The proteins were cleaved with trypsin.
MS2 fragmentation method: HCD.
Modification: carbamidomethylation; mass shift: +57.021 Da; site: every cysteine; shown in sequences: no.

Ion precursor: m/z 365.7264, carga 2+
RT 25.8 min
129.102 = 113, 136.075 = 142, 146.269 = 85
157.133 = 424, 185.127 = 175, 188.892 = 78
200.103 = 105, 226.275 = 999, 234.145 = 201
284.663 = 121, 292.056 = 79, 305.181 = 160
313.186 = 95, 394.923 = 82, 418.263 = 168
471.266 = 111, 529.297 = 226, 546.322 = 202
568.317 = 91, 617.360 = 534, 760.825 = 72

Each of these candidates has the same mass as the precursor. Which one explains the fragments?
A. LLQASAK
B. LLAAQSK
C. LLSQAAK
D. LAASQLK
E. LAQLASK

Answer E: LAQLASK.

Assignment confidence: 99%
Peak annotations: 129.102 -> y1-H2O; 157.133 -> a2; 185.127 -> b2; 200.103 -> int. AQ; 234.145 -> y2; 305.181 -> y3; 313.186 -> b3; 418.263 -> y4; 529.297 -> y5-NH3; 546.322 -> y5; 617.360 -> y6